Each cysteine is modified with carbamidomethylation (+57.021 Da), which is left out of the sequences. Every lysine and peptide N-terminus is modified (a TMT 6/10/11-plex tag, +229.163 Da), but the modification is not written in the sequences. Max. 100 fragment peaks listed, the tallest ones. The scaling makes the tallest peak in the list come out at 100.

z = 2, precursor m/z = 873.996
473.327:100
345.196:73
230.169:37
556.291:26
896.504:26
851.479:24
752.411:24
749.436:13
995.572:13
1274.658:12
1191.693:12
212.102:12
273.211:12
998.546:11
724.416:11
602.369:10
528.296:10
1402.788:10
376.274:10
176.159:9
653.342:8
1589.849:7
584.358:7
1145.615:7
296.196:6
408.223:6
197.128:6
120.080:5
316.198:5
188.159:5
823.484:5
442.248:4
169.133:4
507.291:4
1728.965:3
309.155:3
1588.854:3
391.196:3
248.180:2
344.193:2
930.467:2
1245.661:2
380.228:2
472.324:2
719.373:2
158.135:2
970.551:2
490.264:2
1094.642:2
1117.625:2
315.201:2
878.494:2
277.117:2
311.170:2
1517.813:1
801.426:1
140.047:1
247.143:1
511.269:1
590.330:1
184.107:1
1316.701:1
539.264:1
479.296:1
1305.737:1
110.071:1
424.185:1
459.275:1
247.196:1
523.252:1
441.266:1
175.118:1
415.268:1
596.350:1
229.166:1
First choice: DPNPVVFFEPK, secure
Molecular formula: C78[13C]8H129N15[15N]2O21; Monoisotopic mass: 1745.9758 Da; Matched intensity: 86%; Bonds covered: 10 of 10; Stretches of unproven order: none
Fragment assignments:
120.080,immonium F
169.133,int. PV-CO
184.107,int. PN-CO
197.128,int. PV
212.102,int. PN
230.169,intact tag
247.143,int. VF
277.117,int. FE
296.196,int. PVV
309.155,int. PNP
311.170,int. NPV
345.196,b1
376.274,y1
408.223,int. PNPV
424.185,int. FFE
442.248,b2
473.327,y2
507.291,int. PNPVV
523.252,int. VFFE
528.296,a3
539.264,b3-NH3
556.291,b3
584.358,y3-H2O
590.330,int. PVVFF
596.350,y8 2+
602.369,y3
653.342,b4
719.373,int. PVVFFE
724.416,a5
749.436,y4
752.411,b5
823.484,a6
851.479,b6
878.494,y5-H2O
896.504,y5
970.551,a7
995.572,y6
998.546,b7
1094.642,y7
1117.625,a8
1145.615,b8
1191.693,y8
1274.658,b9
1305.737,y9
1402.788,y10

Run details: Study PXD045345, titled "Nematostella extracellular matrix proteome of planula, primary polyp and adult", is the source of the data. The sample analysed here came from Nematostella vectensis. Sample details: material: decellularized mesoglea (extracellular matrix). Digestion: trypsin. Spectra were acquired on Q Exactive.